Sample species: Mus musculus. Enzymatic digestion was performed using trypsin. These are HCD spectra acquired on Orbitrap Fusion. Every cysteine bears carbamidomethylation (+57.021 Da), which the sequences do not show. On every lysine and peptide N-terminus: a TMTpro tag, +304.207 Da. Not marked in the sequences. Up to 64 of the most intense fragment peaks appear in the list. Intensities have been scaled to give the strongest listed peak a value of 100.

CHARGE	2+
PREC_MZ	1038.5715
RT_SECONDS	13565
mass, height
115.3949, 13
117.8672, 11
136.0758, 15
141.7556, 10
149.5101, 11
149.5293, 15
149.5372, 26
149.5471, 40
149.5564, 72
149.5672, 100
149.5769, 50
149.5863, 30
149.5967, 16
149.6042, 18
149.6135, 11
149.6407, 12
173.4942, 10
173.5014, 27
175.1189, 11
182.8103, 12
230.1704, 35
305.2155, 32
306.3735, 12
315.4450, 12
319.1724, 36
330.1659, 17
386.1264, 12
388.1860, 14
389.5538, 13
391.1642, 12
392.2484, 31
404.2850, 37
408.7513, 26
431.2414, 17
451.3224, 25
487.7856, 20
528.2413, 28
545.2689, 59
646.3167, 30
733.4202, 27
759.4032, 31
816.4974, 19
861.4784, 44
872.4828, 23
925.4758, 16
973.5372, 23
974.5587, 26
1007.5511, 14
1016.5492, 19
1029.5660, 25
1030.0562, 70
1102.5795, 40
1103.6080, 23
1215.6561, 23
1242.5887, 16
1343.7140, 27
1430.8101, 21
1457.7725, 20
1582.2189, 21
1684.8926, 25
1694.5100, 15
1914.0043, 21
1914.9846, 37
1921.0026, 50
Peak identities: y1+ (175.1189), whole tag (305.2155), y3+ (319.1724), b1+ (392.2484), y5-NH3+ (528.2413), y5+ (545.2689), y6+ (646.3167), b4+ (733.4202), y7+ (759.4032), b5+ (861.4784), y8+ (872.4828), y9+ (973.5372), b6+ (974.5587), prec-H2O++ (1029.5660), prec-NH3++ (1030.0562), y10+ (1102.5795), b7+ (1103.6080), y11+ (1215.6561), y12+ (1343.7140), b10+ (1430.8101), y13+ (1457.7725), y15+ (1684.8926)
Ranking:
  SLNNQIETLLTPEGSR (confidence 99%)
Elemental formula: C82[13C]7H151N23[15N]2O31 | Calculated monoisotopic mass: 2075.1183 Da | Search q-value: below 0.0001 | From protein: Collagen alpha-2(I) chain (Col1a2, Q01149) | Stretches of unproven order: L2-N3, P12-E13, G14-S15